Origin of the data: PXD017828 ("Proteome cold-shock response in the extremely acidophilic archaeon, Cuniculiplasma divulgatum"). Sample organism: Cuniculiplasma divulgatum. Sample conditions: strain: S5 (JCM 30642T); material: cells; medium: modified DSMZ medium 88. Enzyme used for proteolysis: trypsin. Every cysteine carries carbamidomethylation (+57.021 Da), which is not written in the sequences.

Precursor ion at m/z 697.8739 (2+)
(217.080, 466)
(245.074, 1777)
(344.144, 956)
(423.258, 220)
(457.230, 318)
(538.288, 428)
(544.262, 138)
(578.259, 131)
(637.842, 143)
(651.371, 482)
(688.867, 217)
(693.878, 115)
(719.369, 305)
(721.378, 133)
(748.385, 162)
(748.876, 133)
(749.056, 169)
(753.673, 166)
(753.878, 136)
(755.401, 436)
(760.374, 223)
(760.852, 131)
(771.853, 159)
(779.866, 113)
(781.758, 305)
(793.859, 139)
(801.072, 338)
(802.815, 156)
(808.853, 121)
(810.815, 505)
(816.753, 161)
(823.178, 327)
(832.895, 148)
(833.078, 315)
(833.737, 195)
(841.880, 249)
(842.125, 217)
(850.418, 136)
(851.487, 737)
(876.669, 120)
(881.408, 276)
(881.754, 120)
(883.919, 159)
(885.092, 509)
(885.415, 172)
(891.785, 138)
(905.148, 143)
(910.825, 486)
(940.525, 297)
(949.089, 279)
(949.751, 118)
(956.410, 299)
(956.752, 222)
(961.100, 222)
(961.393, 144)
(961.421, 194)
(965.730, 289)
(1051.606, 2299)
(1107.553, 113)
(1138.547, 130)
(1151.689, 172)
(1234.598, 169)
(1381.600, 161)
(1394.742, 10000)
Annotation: y3 +YLK 423.258 | y4 +D 538.288 | y5 +I 651.371 | y7 +SI 851.487 | y9 +LS 1051.606 | b2 +DE 245.074 | b3 +V 344.144 | b4 +L 457.230 | b5 +S 544.262 | a2 217.080 | parent-H2O++ 688.867 | parent 1394.742
Peptide: DEVLSSIIDYLK
Confidence: almost certain
Alternatives: -
Modifications: none; Molecular formula: C63H103N13O22; Theoretical neutral mass: 1393.7341 Da; Precursor error: -0.6 ppm; Intensity explained: 62%; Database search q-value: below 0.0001; Organism: Cuniculiplasma divulgatum; Neutral mass: 1393.733 Da; Residues whose order the peaks leave open: D1-E2, S6-I7, Y10-K12